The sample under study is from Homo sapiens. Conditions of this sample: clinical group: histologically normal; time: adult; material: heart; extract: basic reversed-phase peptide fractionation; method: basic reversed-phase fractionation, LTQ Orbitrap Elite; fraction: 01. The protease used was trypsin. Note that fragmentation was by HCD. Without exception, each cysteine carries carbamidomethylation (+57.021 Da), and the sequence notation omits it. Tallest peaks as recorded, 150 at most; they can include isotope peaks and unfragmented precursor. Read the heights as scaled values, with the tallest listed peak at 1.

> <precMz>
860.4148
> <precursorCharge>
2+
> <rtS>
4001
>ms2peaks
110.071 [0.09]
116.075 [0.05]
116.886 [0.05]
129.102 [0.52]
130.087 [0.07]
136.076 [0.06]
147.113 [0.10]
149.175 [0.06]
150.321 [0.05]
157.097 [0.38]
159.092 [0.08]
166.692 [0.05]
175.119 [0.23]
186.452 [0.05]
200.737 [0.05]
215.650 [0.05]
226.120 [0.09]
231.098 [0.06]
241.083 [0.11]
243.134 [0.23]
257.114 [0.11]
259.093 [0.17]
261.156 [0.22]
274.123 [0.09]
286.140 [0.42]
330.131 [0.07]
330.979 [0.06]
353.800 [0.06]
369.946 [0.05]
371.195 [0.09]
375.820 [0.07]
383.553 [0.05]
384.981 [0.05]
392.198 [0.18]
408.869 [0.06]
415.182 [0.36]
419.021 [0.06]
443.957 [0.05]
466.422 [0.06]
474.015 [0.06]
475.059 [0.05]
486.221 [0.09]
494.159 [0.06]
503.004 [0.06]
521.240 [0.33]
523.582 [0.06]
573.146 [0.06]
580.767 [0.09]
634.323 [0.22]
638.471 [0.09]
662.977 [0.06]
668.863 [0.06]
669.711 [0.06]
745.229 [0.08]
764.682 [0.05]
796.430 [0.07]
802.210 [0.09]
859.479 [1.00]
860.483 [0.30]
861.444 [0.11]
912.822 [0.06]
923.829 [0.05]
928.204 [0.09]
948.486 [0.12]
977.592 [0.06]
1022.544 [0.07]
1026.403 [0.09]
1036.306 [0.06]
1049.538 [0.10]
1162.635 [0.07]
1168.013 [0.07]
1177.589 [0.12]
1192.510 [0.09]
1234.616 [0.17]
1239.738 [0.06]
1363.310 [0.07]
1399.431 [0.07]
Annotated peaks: a1 at 129.102, y1-17 at 130.087, y1 at 147.113, b1 at 157.097, int EE-28 at 231.098, int EE-18 at 241.083, int IE at 243.134, int EE at 259.093, y2 at 261.156, b2 at 286.140, int EEA at 330.131, int QIE at 371.195, y3 at 392.198, b3 at 415.182, b4 at 486.221, y4 at 521.240, y5 at 634.323, y8 at 948.486, y9 at 1049.538, y11 at 1177.589, y12 at 1234.616
Top candidate: [+43.0058]-LEEAGGATSVQIEMNK
Chance of being right: 0.99
PTMs: carbamylation on the N-terminus | Monoisotopic mass: 1718.8145 Da | Bonds covered: 12 of 15 | Order not fixed by the main ion series: G6-A7, S9-Q11